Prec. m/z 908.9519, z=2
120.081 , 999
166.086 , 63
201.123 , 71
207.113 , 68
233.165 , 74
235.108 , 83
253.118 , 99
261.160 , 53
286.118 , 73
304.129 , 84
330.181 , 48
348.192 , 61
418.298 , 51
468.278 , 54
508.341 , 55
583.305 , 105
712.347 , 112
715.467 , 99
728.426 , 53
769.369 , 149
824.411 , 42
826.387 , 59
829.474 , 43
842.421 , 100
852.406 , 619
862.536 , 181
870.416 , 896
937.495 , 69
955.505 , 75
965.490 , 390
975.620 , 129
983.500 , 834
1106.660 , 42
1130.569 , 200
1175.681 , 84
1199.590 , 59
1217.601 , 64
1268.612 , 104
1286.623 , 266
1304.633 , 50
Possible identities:
#1 (+304.21)-YDEGTLFSSFLSF 99%
Calculated monoisotopic mass: 1815.8892 Da | Precursor mass error: +0.0 ppm | Share of listed intensity explained: 81% | Protein's organism: Rattus norvegicus | Measured neutral mass: 1815.889 Da | Order taken from the database: F10-L11
Interpreted peaks: imm(F) = 120.081, y1 = 166.086, int LS = 201.123, int LF-CO = 233.165, y2-H2O = 235.108, y2 = 253.118, int LF = 261.160, y3-H2O = 348.192, b1 = 468.278, b2 = 583.305, b3 = 712.347, b4 = 769.369, a5 = 842.421, b5-H2O = 852.406, b5 = 870.416, a6 = 955.505, b6-H2O = 965.490, b6 = 983.500, b7 = 1130.569, b8-H2O = 1199.590, b8 = 1217.601, b9-H2O = 1286.623, b9 = 1304.633

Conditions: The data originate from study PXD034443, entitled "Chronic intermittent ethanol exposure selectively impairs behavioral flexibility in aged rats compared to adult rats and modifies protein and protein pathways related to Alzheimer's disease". The sample analysed here came from Rattus norvegicus. Sample conditions: material: hippocampus; time: young adult (8 weeks old at start); tmt mix: ethanol gavage and water gavage rats; fraction: 8. The protein sample was treated with trypsin for digestion. The data come from Q Exactive HF.